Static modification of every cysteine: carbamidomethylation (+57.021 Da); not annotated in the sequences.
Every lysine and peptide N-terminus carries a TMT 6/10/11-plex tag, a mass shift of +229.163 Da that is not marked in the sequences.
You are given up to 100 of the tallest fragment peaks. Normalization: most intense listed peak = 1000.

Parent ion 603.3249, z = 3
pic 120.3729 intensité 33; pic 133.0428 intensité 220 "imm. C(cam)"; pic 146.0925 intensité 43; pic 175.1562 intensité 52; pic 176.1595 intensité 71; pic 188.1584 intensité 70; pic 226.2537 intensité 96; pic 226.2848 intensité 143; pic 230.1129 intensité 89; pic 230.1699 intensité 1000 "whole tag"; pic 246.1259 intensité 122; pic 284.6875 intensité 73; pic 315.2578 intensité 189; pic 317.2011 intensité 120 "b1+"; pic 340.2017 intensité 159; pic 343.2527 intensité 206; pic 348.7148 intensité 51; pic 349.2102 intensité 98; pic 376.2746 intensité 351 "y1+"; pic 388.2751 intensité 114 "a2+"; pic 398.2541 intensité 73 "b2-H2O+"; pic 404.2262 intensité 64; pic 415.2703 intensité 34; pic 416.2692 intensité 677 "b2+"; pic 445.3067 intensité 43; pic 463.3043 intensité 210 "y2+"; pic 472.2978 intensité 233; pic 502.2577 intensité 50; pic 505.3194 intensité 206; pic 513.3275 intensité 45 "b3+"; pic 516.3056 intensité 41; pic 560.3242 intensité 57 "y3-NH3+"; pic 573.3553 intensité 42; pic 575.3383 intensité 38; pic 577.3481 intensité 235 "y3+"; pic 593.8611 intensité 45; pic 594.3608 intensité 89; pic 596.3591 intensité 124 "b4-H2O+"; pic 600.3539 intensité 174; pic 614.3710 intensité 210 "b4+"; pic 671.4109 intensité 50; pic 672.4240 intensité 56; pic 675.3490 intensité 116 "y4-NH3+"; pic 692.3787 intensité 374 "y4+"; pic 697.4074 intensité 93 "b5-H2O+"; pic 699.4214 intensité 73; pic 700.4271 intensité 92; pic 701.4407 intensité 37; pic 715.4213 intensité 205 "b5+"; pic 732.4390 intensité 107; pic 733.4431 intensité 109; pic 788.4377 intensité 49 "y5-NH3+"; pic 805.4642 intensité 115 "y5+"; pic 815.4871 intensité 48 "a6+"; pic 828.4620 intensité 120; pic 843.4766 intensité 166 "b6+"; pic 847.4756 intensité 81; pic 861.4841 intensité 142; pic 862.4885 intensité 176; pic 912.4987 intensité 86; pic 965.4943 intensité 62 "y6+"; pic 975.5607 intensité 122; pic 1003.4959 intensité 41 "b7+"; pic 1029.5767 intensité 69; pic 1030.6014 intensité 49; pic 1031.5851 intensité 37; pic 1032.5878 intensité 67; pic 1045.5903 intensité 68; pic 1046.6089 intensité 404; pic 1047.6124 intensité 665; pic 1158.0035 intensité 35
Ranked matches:
  SVPTTQCLDNSK [0.99]
Mods: only the fixed ones
Mass error: -1.3 ppm
Share of listed intensity explained: 48%
Source protein: Proliferation marker protein Ki-67 (MKI67, P46013)
Residues: 220-231

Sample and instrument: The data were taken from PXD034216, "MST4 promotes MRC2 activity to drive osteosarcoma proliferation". Sample organism: Homo sapiens. Sample conditions: strain: SaOS-2; material: osteosarcoma cells; tmt mix: MST4 overexpression and empty vector control, three replicates each. The proteins underwent trypsin digestion. Note that the data were acquired on Orbitrap Fusion with HCD fragmentation.